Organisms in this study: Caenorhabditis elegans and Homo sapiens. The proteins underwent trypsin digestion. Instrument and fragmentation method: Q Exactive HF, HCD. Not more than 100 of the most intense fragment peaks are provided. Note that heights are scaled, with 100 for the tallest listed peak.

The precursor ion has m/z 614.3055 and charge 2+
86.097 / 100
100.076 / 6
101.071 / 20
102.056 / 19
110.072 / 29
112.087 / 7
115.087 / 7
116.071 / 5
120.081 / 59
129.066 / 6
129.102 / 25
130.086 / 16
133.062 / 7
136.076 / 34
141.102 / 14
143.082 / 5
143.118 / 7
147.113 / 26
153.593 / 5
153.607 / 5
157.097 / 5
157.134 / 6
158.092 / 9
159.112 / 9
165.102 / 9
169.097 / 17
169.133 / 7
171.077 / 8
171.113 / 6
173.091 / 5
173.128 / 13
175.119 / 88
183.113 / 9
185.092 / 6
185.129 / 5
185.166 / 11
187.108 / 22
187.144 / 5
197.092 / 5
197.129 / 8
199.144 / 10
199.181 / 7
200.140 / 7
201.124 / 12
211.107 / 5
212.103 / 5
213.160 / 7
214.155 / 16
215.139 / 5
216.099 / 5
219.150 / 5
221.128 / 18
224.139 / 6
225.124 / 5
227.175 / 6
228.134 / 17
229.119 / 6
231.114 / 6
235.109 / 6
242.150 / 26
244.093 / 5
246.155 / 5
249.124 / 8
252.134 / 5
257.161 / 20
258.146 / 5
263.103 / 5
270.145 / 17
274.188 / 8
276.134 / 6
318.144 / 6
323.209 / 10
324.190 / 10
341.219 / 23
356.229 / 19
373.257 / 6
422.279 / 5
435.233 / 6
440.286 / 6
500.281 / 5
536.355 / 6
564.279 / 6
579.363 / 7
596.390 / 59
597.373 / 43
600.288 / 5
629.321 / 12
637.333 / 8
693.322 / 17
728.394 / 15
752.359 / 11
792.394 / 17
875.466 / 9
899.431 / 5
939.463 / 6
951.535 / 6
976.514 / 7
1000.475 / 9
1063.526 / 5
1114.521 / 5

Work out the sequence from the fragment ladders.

A neutral mass of 1226.596 Da follows from the precursor at m/z 614.3055 with charge 2+.

y series from the C-terminal end, starting value H2O + H+ (19.018):
y1 175.119: +156.101 = R
y(n) 637.333: +462.214 = a stretch that the mass alone does not identify
y(n) 752.359: +115.026 = D
y(n) 899.431: +147.072 = F
y(n) 1000.475: +101.044 = T
y(n) 1114.521: +114.046 = N
MH+ exceeds the last y ion by 113.08, corresponding to L/I

The steps fix LNTFD{462.214}R, where a mass stands for residues that they leave open. Each L may be isoleucine.

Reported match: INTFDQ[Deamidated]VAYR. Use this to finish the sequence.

The gap of 462.214 is Q[Deamidated]VAY, calculated 462.211.
Total: 1226.593 Da calculated, 1226.596 Da from the precursor.

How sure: very likely, 95%
Explained peaks: {"86.097": "imm. L/I", "112.087": "imm. R-NH3", "120.081": "imm. F", "136.076": "imm. Y", "158.092": "y1-NH3", "175.119": "y1", "200.140": "a2", "211.107": "b2-NH3", "228.134": "b2", "637.333": "y5", "752.359": "y6", "899.431": "y7", "1000.475": "y8", "1114.521": "y9"}